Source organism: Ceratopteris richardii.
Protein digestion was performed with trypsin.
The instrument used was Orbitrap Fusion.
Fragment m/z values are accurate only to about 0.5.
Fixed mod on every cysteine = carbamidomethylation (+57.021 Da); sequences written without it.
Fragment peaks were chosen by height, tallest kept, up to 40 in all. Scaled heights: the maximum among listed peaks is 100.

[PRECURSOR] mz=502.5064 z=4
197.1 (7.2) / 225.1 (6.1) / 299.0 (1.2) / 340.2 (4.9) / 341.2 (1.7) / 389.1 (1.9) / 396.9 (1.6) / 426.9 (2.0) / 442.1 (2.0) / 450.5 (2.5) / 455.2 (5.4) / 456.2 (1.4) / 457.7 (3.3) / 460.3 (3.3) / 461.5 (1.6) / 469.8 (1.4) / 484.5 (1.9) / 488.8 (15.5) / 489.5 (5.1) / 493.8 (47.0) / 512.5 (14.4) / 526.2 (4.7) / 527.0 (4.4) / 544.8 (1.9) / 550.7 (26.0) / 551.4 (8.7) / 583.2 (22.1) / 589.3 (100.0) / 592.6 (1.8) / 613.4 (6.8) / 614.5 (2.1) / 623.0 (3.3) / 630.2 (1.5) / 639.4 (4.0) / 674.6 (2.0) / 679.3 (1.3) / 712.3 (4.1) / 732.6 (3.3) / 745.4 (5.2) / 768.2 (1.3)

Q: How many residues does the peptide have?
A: A total of 19 residues.

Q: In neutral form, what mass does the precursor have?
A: Taking the proton mass 1.00728 off the m/z and then multiplying by 4 gives 2005.996 Da.

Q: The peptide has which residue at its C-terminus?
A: Lysine, K.

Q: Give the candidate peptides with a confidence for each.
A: EIDDADALIEGIHEKPGGK, 99%

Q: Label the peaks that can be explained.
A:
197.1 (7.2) [?] / 225.1 (6.1) [b2-H2O] / 299.0 (1.2) [?] / 340.2 (4.9) [?] / 341.2 (1.7) [?] / 389.1 (1.9) [?] / 396.9 (1.6) [?] / 426.9 (2.0) [?] / 442.1 (2.0) [?] / 450.5 (2.5) [y13^3+] / 455.2 (5.4) [b4-H2O] / 456.2 (1.4) [b4-H2O isotope] / 457.7 (3.3) [?] / 460.3 (3.3) [?] / 461.5 (1.6) [?] / 469.8 (1.4) [?] / 484.5 (1.9) [?] / 488.8 (15.5) [y14^3+] / 489.5 (5.1) [?] / 493.8 (47.0) [?] / 512.5 (14.4) [y15^3+] / 526.2 (4.7) [?] / 527.0 (4.4) [?] / 544.8 (1.9) [?] / 550.7 (26.0) [y16^3+ or b15^3+] / 551.4 (8.7) [?] / 583.2 (22.1) [y11^2+ or b16^3+] / 589.3 (100.0) [y17^3+] / 592.6 (1.8) [?] / 613.4 (6.8) [?] / 614.5 (2.1) [?] / 623.0 (3.3) [?] / 630.2 (1.5) [?] / 639.4 (4.0) [y12^2+] / 674.6 (2.0) [?] / 679.3 (1.3) [?] / 712.3 (4.1) [b7-H2O] / 732.6 (3.3) [y14^2+] / 745.4 (5.2) [?] / 768.2 (1.3) [?]